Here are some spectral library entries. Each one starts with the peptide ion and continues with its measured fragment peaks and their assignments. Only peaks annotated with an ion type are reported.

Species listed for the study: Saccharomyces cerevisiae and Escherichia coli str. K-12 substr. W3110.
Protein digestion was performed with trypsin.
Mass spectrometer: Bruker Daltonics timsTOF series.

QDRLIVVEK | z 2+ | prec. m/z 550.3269
-----
    x=258.144 y=8 <y2-18>
    x=276.156 y=3 <y2>
    x=313.683 y=2 <b5^2>
    x=354.221 y=3 <b6-18^2>
    x=375.224 y=5 <y3>
    x=383.167 y=5 <b3-17>
    x=400.195 y=12 <b3>
    x=474.291 y=8 <y4>
    x=485.280 y=3 <a4>
    x=496.249 y=5 <b4-17>
    x=513.281 y=18 <b4>
    x=598.369 y=23 <a5>
    x=609.335 y=18 <b5-17>
    x=626.360 y=51 <b5>
    x=697.436 y=34 <a6>
    x=708.401 y=6 <b6-17>
    x=725.430 y=100 <b6>
    x=807.469 y=3 <b7-17>
    x=925.547 y=25 <a8>
    x=935.514 y=4 <b8-18>
    x=953.543 y=37 <b8>
-----
Est. probability: 0.99

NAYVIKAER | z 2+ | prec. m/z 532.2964
-----
    x=321.153 y=18 <a3>
    x=349.152 y=15 <b3>
    x=358.222 y=6 <y6^2>
    x=375.200 y=6 <y3>
    x=448.217 y=5 <b4>
    x=503.295 y=41 <y4>
    x=616.372 y=87 <y5>
    x=715.444 y=100 <y6>
    x=878.506 y=87 <y7>
    x=949.543 y=9 <y8>
-----
Est. probability: 0.99

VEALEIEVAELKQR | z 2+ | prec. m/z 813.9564
-----
    x=229.122 y=24 <b2>
    x=300.156 y=18 <b3>
    x=385.244 y=15 <a4>
    x=413.245 y=25 <b4>
    x=544.360 y=16 <y4>
    x=655.369 y=23 <b6>
    x=673.393 y=27 <y5>
    x=699.908 y=72 <y12^2>
    x=744.428 y=34 <y6>
    x=784.412 y=26 <b7>
    x=843.511 y=47 <y7>
    x=972.544 y=100 <y8>
    x=1085.627 y=26 <y9>
    x=1310.741 y=10 <y11-17>
-----
Est. probability: 0.99